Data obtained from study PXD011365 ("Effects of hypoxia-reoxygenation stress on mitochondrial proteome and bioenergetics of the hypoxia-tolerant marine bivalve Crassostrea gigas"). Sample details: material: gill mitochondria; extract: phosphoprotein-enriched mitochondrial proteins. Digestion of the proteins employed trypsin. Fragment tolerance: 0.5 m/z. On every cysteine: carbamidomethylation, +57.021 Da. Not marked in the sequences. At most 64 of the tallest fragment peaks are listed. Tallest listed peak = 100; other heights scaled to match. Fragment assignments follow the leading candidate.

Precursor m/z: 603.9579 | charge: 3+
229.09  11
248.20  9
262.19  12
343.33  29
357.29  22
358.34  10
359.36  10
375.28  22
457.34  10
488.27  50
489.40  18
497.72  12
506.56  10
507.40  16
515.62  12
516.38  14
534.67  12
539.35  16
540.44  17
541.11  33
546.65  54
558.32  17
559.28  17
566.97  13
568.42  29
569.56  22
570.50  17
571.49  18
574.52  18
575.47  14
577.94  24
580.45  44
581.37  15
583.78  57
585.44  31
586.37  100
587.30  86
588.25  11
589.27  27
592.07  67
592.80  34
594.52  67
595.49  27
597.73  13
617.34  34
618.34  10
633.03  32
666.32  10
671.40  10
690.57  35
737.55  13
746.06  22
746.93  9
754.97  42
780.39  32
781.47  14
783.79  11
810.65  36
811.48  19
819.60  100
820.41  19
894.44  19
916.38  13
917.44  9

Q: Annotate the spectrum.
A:
- y(3), 359.36
- y(4), 488.27
- y(5), 617.34
- y(6), 780.39
- y(7), 894.44
- y(10)^2, 633.03
- y(11)^2, 690.57
- y(12)^2, 754.97
- y(13)^2, 819.60
- y(14)^3, 580.45
- b(8), 916.38
- y(4) iso1, 489.40
- y(5) iso1, 618.34
- y(6) iso1, 781.47
- b(8) iso1, 917.44

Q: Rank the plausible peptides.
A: ATEEDKNKNYEEALR (prob. 99%)

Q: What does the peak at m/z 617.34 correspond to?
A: The signal at m/z 617.34 corresponds to y(5), namely the last 5 residues (EEALR), charge 1+.

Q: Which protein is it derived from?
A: vesicle-fusing ATPase (CGI_10010435, K1QKK5), residues 296 to 310; it is shared, with other genes numbering 1.

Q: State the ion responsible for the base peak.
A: m/z 819.60 is identified as y(13)^2, representing the last 13 residues (EEDKNKNYEEALR), charge 2+.